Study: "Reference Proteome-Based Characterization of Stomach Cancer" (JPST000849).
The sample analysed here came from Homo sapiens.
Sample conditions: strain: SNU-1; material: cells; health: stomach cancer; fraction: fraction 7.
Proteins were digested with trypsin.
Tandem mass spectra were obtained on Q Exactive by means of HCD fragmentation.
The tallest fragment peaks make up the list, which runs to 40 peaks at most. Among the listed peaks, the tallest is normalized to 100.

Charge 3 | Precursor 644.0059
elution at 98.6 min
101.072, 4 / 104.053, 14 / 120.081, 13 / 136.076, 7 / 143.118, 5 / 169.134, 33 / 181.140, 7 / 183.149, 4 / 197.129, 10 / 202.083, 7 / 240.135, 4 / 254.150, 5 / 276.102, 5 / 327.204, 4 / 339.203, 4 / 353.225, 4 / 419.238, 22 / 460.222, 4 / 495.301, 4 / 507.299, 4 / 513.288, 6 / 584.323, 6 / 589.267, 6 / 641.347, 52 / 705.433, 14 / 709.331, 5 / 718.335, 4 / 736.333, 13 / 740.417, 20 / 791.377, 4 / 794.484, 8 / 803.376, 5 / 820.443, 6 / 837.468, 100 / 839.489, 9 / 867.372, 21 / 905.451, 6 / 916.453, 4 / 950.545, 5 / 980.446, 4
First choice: LAM[Oxidation]QEFMILPVGAANFR[Label:13C(6)]
Match probability: 99%
Runners-up: -
Formula: C81[13C]6H138N22O23S2
Intensity explained: 79%
Bond coverage: 11 of 16
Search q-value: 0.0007
Organism: Homo sapiens
Observed mass: 1928.996 Da
Stretches of unproven order: L1-Q4, A14-F16
Assignments: 101.072 immonium Q, 104.053 immonium M, 120.081 immonium F, 169.134 int PV-CO, 181.140 y1, 197.129 int PV, 254.150 int PVG, 276.102 int M[Oxidation]Q, 419.238 y8²⁺, 460.222 b4, 513.288 y4, 584.323 y5, 589.267 b5, 641.347 y6, 718.335 b6-H2O, 736.333 b6, 740.417 y7, 803.376 b7-CH4SO, 820.443 y8-NH3, 837.468 y8, 867.372 b7, 950.545 y9, 980.446 b8